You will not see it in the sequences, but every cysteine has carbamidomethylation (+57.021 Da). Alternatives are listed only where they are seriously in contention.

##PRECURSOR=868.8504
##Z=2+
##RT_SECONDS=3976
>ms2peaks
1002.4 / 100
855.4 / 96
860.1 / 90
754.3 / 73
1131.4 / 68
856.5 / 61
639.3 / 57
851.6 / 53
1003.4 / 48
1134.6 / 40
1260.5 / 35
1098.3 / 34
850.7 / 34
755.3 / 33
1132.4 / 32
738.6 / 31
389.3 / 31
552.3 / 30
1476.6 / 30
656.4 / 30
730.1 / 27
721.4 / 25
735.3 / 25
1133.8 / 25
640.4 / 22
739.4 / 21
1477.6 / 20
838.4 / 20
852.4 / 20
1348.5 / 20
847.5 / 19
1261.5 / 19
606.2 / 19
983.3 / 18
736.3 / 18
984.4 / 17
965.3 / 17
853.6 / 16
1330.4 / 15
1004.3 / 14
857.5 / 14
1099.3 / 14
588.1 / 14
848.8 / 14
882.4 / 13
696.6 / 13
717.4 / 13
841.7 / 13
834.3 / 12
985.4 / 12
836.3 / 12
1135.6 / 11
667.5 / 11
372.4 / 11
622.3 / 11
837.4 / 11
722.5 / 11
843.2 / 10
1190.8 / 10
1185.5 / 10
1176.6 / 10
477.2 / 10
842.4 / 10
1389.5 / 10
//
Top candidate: not identified
Observed mass: 1735.686 Da

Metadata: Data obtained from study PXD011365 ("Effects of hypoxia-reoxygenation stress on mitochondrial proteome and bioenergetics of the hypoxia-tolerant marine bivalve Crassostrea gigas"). Species of origin: Magallana gigas. Recorded for this sample: material: gill mitochondria; extract: phosphoprotein-enriched mitochondrial proteins. The protein sample was treated with trypsin for digestion. Tandem mass spectra were obtained by CID. Low-resolution MS/MS; allow 0.5 m/z on fragment masses.